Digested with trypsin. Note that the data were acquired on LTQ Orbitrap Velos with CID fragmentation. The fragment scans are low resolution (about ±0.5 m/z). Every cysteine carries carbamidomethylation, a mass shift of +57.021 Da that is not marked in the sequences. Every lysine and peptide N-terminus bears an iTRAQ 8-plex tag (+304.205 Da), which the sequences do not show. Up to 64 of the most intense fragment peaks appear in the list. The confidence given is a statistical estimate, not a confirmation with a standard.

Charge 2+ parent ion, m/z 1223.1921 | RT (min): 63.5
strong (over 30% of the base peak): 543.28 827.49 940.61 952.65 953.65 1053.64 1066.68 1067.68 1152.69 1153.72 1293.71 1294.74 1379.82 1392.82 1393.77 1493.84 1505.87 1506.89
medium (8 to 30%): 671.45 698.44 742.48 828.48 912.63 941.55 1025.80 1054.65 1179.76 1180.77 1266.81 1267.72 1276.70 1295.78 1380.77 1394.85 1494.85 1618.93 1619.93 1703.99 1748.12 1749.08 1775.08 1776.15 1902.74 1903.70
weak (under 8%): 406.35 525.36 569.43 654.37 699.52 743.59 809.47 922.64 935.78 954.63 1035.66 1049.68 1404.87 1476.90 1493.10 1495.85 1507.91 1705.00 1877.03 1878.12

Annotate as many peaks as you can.
b1 = 406.35, y5-18 = 525.36, y5 = 543.28, b2 = 569.43, y6-17 = 654.37, y6 = 671.45, b3 = 698.44, b3+i = 699.52, y7 = 742.48, y7+i = 743.59, b4-18 = 809.47, b4 = 827.49, b4+i = 828.48, a5 = 912.63, b5-18 = 922.64, b5 = 940.61, b5+i = 941.55, y9 = 952.65, y9+i = 953.65, b6-18 = 1035.66, y10-17 = 1049.68, b6 = 1053.64, b6+i = 1054.65, y10 = 1066.68, y10+i = 1067.68, b7 = 1152.69, b7+i = 1153.72, y11 = 1179.76, y11+i = 1180.77, b8 = 1266.81, b8+i = 1267.72, y12-17 = 1276.70, y12 = 1293.71, y12+i = 1294.74, b9 = 1379.82, b9+i = 1380.77, y13 = 1392.82, y13+i = 1393.77, b10-17 = 1476.90, b10 = 1493.84, b10+i = 1494.85, y14 = 1505.87, y14+i = 1506.89, y15 = 1618.93, y15+i = 1619.93, b12 = 1703.99, b12+i = 1705.00, y16 = 1748.12, b13 = 1775.08, b13+i = 1776.15, y17 = 1877.03, y17+i = 1878.12

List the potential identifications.
#1 TYEELLVNLNPIAQPLASR: highly likely, 90%